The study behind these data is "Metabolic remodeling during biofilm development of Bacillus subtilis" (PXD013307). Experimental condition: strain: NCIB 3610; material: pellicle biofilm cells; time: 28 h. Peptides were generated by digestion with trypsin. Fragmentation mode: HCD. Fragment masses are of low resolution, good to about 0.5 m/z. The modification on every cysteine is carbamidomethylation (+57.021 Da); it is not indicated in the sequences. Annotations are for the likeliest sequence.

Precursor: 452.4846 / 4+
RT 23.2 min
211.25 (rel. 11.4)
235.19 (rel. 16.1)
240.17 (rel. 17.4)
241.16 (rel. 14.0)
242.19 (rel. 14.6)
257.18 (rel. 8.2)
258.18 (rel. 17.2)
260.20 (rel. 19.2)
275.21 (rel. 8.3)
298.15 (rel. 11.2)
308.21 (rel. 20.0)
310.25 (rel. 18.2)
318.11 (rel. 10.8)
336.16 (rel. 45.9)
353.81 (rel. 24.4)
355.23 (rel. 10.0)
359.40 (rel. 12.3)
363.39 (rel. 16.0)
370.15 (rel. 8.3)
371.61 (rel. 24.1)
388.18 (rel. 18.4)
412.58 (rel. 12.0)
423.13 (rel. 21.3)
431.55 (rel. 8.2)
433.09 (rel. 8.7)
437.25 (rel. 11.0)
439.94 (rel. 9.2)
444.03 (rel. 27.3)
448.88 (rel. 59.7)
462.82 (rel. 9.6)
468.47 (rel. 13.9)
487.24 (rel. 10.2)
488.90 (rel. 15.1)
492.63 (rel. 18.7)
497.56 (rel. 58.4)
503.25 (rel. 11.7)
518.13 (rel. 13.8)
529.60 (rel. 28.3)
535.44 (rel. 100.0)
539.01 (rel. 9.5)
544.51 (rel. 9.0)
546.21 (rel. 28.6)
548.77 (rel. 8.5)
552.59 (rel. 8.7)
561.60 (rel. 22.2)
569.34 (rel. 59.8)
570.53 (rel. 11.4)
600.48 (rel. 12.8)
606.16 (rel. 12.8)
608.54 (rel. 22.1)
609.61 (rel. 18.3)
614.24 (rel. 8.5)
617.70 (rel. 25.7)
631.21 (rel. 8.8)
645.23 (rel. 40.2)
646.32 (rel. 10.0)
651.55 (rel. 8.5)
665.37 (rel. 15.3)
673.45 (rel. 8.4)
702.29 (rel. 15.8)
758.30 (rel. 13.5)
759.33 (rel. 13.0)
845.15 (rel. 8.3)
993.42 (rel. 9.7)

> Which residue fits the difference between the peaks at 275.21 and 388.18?
Between the peaks lies a gap of 112.97, matching leucine or isoleucine (L/I), for which the residue mass is 113.08.

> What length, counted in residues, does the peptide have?
The peptide is 14 residues long.

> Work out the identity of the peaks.
y7 2+: 448.88
y8 2+: 497.56
y9 2+: 561.60
y3: 388.18
y2-NH3: 258.18
y4: 503.25
b2-NH3: 298.15
y8: 993.42
y5: 631.21
y2: 275.21
y2-H2O: 257.18

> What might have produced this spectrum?
WQEEIKPHQQDLQK (confidence 99%)

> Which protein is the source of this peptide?
Uncharacterized membrane protein YhaH (yhaH, O07516), residues 87 to 100.

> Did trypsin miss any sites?
It has none.

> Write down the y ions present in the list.
y2, y3, y4, y5, y7, y8 and y9.